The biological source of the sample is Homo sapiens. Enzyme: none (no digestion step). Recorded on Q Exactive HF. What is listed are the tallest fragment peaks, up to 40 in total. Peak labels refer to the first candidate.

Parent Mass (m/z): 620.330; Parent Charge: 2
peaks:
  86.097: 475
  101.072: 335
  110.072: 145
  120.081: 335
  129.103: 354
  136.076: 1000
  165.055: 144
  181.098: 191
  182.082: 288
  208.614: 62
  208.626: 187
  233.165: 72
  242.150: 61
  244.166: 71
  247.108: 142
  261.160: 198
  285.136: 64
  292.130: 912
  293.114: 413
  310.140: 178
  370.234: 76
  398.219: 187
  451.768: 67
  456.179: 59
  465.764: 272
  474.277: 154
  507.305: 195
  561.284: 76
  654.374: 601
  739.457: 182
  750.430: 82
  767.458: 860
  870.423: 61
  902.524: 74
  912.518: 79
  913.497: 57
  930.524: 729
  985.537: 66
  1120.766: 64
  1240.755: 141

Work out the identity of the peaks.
{"182.082": "y1 +Y", "310.140": "y2 +Q", "870.423": "y6", "507.305": "b4", "654.374": "b5 +F", "767.458": "b6 +L", "930.524": "b7 +Y", "465.764": "b7(2+)", "292.130": "y2-H2O", "293.114": "y2-NH3", "456.179": "y3-NH3", "750.430": "b6-NH3", "912.518": "b7-H2O", "913.497": "b7-NH3", "902.524": "a7", "233.165": "int(FL-CO)", "242.150": "int(QI)", "261.160": "int(FL)", "285.136": "int(HF)", "398.219": "int(IHF)", "561.284": "int(HFLY)", "86.097": "immonium L/I", "101.072": "immonium Q", "110.072": "immonium H", "120.081": "immonium F", "136.076": "immonium Y"}

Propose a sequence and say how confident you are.
KQIHFLYQY (high, 99%)

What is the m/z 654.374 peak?
The peak at m/z 654.374 is the ion b5, which here means the first 5 residues (KQIHF), charge 1+.

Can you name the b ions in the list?
b4, b5, b6 and b7.

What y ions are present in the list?
y1, y2 and y6.

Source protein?
Cytoplasmic dynein 1 heavy chain 1 (DYNC1H1, Q14204), residues 3819 to 3827.